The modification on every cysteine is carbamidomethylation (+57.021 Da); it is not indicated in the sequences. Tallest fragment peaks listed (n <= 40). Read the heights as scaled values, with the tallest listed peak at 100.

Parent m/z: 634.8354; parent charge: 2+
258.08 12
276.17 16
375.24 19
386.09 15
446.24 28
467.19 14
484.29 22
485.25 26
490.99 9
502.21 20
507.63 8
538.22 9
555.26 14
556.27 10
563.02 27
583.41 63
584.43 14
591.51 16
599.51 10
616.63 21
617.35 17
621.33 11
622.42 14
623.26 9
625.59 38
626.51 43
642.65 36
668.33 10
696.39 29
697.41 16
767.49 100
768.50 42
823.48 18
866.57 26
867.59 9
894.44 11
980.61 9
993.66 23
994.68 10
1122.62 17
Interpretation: SGSGNVAIHAVEK (99%)
Error: +3.3 ppm
Share of listed intensity explained: 75%
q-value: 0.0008
Peaks accounted for: 276.17 -> y2, 375.24 -> y3 or a5, 386.09 -> b5-NH3, 446.24 -> y4, 484.29 -> b6-H2O, 485.25 -> b6-NH3, 490.99 -> y9++, 502.21 -> b6, 555.26 -> b7-H2O, 563.02 -> y11++, 583.41 -> y5, 584.43 -> y5 13C, 591.51 -> y12++, 625.59 -> p-H2O++, 668.33 -> b8-H2O, 696.39 -> y6, 697.41 -> y6 13C, 767.49 -> y7, 768.50 -> y7 13C, 823.48 -> b9, 866.57 -> y8, 867.59 -> y8 13C, 894.44 -> b10, 980.61 -> y9, 993.66 -> b11, 994.68 -> b11 13C, 1122.62 -> b12

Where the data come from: The sample material stems from Cutibacterium granulosum DSM 20700. Protease used: trypsin. Fragmentation by CID; spectra measured on Orbitrap Fusion Lumos. The fragment scans are low resolution (about ±0.5 m/z).